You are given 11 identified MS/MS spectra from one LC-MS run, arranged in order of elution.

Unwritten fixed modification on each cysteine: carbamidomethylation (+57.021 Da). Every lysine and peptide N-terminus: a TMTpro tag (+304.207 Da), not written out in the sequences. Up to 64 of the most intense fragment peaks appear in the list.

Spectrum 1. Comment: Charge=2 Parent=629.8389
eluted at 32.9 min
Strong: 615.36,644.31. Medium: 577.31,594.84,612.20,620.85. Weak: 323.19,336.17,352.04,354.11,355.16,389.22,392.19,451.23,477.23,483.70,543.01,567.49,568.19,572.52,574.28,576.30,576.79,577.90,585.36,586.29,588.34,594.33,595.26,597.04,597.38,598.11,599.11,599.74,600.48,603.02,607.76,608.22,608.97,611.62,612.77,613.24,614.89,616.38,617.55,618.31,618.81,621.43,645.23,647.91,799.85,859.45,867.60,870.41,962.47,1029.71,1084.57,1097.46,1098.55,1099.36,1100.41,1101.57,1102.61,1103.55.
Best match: SHDPETLR - fairly high, 85%
Explained intensity: 50%
Cleavages seen: 4 of 7
Organism: Streptomyces formicae
Labelled peaks: 389.22 (y3) | 392.19 (b1) | 597.38 (y5-H2O) | 615.36 (y5) | 620.85 (p-H2O++) | 644.31 (b3) | 645.23 (b3 M+1) | 870.41 (b5) | 1084.57 (b7)

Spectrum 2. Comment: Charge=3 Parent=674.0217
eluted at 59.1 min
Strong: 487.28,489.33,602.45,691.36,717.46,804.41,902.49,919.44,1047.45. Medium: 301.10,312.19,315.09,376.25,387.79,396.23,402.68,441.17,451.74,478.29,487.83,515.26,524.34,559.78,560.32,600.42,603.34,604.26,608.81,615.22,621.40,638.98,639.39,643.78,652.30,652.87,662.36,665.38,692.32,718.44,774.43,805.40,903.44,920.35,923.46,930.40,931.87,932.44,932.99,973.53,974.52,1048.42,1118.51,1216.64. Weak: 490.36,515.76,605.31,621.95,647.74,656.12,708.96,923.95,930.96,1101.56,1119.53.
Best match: ALIDGQAQDISYEHR - high, 99%
Explained intensity: 75%
Cleavages seen: 14 of 14
Organism: Streptomyces formicae
Labelled peaks: 312.19 (y2) | 376.25 (b1) | 402.68 (y6++) | 441.17 (y3) | 478.29 (b7-H2O++) | 487.28 (b7++) | 489.33 (b2) | 490.36 (b2 M+1) | 524.34 (y8++) | 559.78 (y9++) | 602.45 (b3) | 603.34 (b3 M+1) | 604.26 (y4) | 605.31 (y4 M+1) | 608.81 (b9++) | 652.30 (y11++) | 665.38 (b10++) | 691.36 (y5) | 692.32 (y5 M+1) | 708.96 (b11++) | 717.46 (b4) | 718.44 (b4 M+1) | 774.43 (b5) | 804.41 (y6) | 805.40 (y6 M+1) | 902.49 (b6) | 903.44 (b6 M+1) | 919.44 (y7) | 920.35 (y7 M+1) | 923.46 (b14++) | 973.53 (b7) | 974.52 (b7 M+1) | 1047.45 (y8) | 1048.42 (y8 M+1) | 1101.56 (b8) | 1118.51 (y9) | 1119.53 (y9 M+1) | 1216.64 (b9)

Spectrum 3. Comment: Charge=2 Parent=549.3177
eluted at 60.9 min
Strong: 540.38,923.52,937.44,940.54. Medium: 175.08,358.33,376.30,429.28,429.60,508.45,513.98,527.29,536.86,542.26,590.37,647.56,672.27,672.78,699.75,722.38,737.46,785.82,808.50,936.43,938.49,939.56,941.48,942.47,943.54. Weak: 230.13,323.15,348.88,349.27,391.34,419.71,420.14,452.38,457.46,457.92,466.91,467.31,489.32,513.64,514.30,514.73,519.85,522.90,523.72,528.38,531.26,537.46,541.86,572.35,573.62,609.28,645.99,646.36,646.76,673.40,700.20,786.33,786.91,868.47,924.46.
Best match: ALTFADR - high, 99%
Explained intensity: 28%
Cleavages seen: 6 of 6
Organism: Streptomyces formicae
Labelled peaks: 175.08 (y1) | 376.30 (b1) | 489.32 (b2) | 540.38 (p-H2O++) | 572.35 (b3-H2O) | 590.37 (b3) | 609.28 (y5) | 722.38 (y6) | 737.46 (b4) | 808.50 (b5) | 923.52 (b6) | 924.46 (b6 M+1)

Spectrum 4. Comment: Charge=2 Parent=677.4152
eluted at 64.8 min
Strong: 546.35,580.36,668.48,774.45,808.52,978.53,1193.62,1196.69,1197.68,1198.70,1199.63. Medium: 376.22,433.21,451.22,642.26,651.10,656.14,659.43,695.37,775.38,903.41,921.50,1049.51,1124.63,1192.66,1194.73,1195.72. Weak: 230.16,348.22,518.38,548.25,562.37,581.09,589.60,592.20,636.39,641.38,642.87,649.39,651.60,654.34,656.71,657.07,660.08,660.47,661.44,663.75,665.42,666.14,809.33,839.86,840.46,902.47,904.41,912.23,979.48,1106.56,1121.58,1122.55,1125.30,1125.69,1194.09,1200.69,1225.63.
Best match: AGILDEK - fairly high, 95%
Explained intensity: 49%
Cleavages seen: 6 of 6
Labelled peaks: 348.22 (a1) | 376.22 (b1) | 433.21 (b2) | 451.22 (y1) | 518.38 (a3) | 546.35 (b3) | 562.37 (y2-H2O) | 580.36 (y2) | 641.38 (b4-H2O) | 659.43 (b4) | 668.48 (p-H2O++) | 695.37 (y3) | 774.45 (b5) | 775.38 (b5 M+1) | 808.52 (y4) | 809.33 (y4 M+1) | 903.41 (b6) | 904.41 (b6 M+1) | 921.50 (y5) | 978.53 (y6) | 979.48 (y6 M+1)

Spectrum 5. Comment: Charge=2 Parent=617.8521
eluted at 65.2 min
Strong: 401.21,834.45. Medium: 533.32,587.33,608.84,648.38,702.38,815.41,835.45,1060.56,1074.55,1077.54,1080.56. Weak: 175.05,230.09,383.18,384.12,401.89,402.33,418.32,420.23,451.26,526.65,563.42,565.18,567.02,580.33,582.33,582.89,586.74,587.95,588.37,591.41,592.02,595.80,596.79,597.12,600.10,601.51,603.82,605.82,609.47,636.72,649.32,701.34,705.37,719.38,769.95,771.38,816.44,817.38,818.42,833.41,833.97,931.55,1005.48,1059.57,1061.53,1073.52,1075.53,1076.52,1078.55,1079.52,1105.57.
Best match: LDDGILER - high, 99%
Explained intensity: 23%
Cleavages seen: 6 of 7
Organism: Streptomyces formicae
Labelled peaks: 533.32 (b2) | 587.33 (y5) | 608.84 (p-H2O++) | 648.38 (b3) | 649.32 (b3 M+1) | 702.38 (y6) | 705.37 (b4) | 818.42 (b5) | 931.55 (b6) | 1060.56 (b7) | 1061.53 (b7 M+1)

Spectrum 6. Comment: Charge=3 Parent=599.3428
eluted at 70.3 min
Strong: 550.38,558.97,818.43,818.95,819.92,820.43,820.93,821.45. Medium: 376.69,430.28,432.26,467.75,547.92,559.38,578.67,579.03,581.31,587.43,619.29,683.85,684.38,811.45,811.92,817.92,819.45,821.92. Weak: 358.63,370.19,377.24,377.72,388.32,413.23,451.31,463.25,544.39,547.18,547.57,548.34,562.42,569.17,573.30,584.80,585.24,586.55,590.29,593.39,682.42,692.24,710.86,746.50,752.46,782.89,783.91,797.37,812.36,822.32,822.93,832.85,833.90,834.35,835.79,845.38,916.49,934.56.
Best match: ASVGPFAYLRPGTR - fairly high, 90%
Explained intensity: 13%
Cleavages seen: 8 of 13
Organism: Streptomyces formicae
Labelled peaks: 413.23 (y4-NH3) | 430.28 (y4) | 463.25 (b2) | 467.75 (b7++ or y8++) | 544.39 (b3-H2O) | 562.42 (b3) | 586.55 (y5) | 619.29 (b4) | 682.42 (y6-NH3) | 683.85 (b10++) | 710.86 (y13++) | 811.45 (b13++) | 934.56 (b7)

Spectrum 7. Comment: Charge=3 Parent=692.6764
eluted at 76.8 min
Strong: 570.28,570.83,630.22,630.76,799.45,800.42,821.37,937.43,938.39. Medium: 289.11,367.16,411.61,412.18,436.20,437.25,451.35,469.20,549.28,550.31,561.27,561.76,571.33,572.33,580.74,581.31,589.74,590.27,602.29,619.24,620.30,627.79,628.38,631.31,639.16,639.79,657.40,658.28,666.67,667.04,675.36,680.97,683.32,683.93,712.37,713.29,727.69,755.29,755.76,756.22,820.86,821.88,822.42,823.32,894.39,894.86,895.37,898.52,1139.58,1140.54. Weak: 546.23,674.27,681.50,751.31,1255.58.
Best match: NGGSMADPGSVSYLFNR - high, 99%
Explained intensity: 50%
Cleavages seen: 11 of 16
Labelled peaks: 289.11 (y2) | 436.20 (y3) | 437.25 (y3 M+1) | 546.23 (b9++) | 549.28 (y4) | 550.31 (y4 M+1) | 570.28 (y10++) | 580.74 (b10-H2O++) | 590.27 (b10++) | 602.29 (b4-H2O) | 620.30 (b4) | 627.79 (y11++) | 630.22 (b11-H2O++) | 639.79 (b11++) | 683.32 (b12++) | 712.37 (y5) | 713.29 (y5 M+1) | 751.31 (b5) | 799.45 (y6) | 821.37 (b14++) | 894.39 (b15++) | 898.52 (y7) | 937.43 (b7) | 938.39 (b7 M+1) | 1139.58 (y10)

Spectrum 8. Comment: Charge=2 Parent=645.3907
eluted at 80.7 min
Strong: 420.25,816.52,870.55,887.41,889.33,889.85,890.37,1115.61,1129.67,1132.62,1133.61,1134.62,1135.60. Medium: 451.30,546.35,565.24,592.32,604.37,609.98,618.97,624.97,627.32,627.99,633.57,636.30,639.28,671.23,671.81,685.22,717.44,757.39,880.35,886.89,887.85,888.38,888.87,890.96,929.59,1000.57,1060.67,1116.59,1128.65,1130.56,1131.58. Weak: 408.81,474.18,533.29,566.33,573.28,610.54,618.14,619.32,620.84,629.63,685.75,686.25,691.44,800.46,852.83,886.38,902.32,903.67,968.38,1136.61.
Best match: DLALVLADR - high, 99%
Explained intensity: 27%
Cleavages seen: 8 of 8
Organism: Streptomyces formicae
Labelled peaks: 420.25 (b1) | 474.18 (y4) | 533.29 (b2) | 573.28 (y5) | 604.37 (b3) | 636.30 (p-H2O++) | 717.44 (b4) | 757.39 (y7) | 816.52 (b5) | 870.55 (y8) | 929.59 (b6) | 1000.57 (b7) | 1115.61 (b8) | 1116.59 (b8 M+1)

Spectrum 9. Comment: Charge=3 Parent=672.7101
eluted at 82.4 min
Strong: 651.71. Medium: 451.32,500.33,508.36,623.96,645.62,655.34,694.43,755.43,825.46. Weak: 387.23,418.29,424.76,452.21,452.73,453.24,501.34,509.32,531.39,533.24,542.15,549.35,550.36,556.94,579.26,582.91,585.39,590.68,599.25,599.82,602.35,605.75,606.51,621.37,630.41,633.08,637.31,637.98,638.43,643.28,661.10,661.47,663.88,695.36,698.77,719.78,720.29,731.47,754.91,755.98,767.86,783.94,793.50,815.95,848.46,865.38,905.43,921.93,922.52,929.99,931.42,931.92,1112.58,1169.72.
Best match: LLAEM(+15.99)TDEVGHLVLR - fairly high, 90%
Explained intensity: 15%
Cleavages seen: 10 of 14
Organism: Streptomyces formicae
Labelled peaks: 387.23 (y3) | 418.29 (b1) | 500.33 (y4) | 501.34 (y4 M+1) | 531.39 (b2) | 602.35 (b3) | 637.31 (y5) | 643.28 (y11++) | 694.43 (y6) | 731.47 (b4) | 793.50 (y7) | 922.52 (y8)

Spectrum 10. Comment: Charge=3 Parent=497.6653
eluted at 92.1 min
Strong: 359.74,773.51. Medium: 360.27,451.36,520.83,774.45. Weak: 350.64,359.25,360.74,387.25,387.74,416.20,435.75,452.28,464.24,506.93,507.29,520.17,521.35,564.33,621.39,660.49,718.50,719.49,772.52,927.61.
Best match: ILEIPGLK - high, 99%
Explained intensity: 86%
Cleavages seen: 5 of 7
Organism: Streptomyces formicae
Labelled peaks: 359.74 (y4++) | 387.25 (b4++) | 416.20 (y5++) | 435.75 (b5++) | 451.36 (y1) | 452.28 (y1 M+1) | 464.24 (b6++) | 520.83 (b7++) | 621.39 (y3) | 660.49 (b3) | 718.50 (y4) | 719.49 (y4 M+1) | 773.51 (b4) | 774.45 (b4 M+1) | 927.61 (b6)

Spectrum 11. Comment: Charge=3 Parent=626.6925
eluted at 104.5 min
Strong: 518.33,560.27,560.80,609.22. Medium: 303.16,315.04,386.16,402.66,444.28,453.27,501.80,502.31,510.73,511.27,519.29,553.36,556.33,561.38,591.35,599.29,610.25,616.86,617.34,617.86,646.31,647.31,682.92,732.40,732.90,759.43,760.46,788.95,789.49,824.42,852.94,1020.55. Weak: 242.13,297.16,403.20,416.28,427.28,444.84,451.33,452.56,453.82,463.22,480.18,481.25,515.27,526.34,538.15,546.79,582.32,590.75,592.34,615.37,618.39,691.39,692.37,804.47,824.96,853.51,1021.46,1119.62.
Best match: GLSELTDVLQPFVR - fairly high, 90%
Explained intensity: 36%
Cleavages seen: 7 of 13
Organism: Streptomyces formicae
Labelled peaks: 403.20 (y3-H2O) | 501.80 (b7-H2O++) | 510.73 (b7++) | 518.33 (y4) | 538.15 (y9++) | 560.80 (b8++) | 617.34 (b9++) | 646.31 (y5) | 691.39 (b4) | 692.37 (b4 M+1) | 759.43 (y6) | 804.47 (b5) | 852.94 (b13++) | 1020.55 (b7) | 1021.46 (b7 M+1) | 1119.62 (b8)

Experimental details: Sample: Streptomyces formicae. The study examines how the formicamycin biosynthetic gene cluster in Streptomyces formicae is regulated by its pathway-specific regulators, including the redox-sensitive MarR-family repressor ForJ. Whole-cell proteomics compared wild type with a forJ deletion mutant grown on solid medium, using TMT16plex multiplexing with high-pH reversed-phase fractionation. The sample: material: whole-cell biomass; medium: SFM agar; time: 5 days growth. The proteins underwent trypsin digestion. The instrument was Orbitrap Eclipse, and the fragmentation method was CID. Expect fragment mass errors of up to 0.5 m/z.